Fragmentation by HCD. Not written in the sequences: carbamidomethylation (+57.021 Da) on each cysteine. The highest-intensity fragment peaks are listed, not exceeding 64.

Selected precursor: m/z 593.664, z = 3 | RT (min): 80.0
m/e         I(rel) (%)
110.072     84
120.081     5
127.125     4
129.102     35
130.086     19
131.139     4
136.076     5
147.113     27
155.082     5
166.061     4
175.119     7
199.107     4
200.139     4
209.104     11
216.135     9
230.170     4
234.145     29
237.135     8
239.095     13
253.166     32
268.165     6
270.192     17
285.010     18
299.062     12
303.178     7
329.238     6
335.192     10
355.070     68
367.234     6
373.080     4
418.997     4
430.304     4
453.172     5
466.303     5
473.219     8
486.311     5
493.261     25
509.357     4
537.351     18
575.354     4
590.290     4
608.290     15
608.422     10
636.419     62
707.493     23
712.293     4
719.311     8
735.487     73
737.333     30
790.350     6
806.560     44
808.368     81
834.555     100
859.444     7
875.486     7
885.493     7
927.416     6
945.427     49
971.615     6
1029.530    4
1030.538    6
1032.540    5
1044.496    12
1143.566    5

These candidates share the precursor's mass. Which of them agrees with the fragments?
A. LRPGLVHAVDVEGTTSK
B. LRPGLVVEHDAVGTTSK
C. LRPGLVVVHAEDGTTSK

C - LRPGLVVVHAEDGTTSK.

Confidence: very high, 99%
Interpreted peaks: b8 (834.555) | H immonium (110.072) | y8 (808.368) | b7 (735.487) | b6 (636.419) | y9 (945.427) | a8 (806.560) | y1-18 (129.102) | b2-17 (253.166) | y7 (737.333) | y2 (234.145) | y1 (147.113) | y5 (493.261) | a7 (707.493) | y1-17 (130.086) | b5 (537.351) | b2 (270.192) | y6 (608.290) | y10 (1044.496) | internal HA (209.104) | y3 (335.192) | a6 (608.422) | y2-18 (216.135) | internal VH (237.135) | y9^2+ (473.219) | b3-18^2+ (175.119) | y9-18 (927.416) | internal PGLV (367.234) | b9 (971.615) | internal PGL (268.165) | internal HAED (453.172) | internal PGLVV (466.303) | b9^2+ (486.311) | y11 (1143.566) | internal PG (155.082) | a5 (509.357)